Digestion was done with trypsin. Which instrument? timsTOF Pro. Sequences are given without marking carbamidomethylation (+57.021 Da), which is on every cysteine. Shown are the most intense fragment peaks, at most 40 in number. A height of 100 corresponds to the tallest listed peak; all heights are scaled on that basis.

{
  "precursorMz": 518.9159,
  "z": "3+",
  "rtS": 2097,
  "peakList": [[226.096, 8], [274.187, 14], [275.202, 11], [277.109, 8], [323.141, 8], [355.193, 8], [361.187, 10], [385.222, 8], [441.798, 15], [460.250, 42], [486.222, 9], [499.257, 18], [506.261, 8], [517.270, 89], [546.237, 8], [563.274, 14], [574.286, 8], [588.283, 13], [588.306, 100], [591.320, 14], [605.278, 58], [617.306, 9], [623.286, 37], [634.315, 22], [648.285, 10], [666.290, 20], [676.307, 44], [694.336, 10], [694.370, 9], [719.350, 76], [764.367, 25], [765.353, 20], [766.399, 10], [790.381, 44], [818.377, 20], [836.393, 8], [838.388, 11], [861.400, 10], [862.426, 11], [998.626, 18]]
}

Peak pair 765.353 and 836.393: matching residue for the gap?
The gap is 71.040, which matches alanine (A), residue mass 71.037.

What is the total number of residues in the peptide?
A total of 16 residues.

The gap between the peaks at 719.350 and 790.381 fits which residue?
The gap comes to 71.031. The residue that fits is alanine (A), residue mass 71.037.

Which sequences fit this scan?
MGTYAVAAAMAGGEVR
Confidence: 99%

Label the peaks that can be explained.
274.187 is y2, 460.250 is y4, 517.270 is y5, 588.306 is y6, 719.350 is y7, 790.381 is y8, 623.286 is b6, 765.353 is b8, 836.393 is b9, 385.222 is y3-H2O, 499.257 is y5-H2O, 605.278 is b6-H2O, 676.307 is b7-H2O, 818.377 is b9-H2O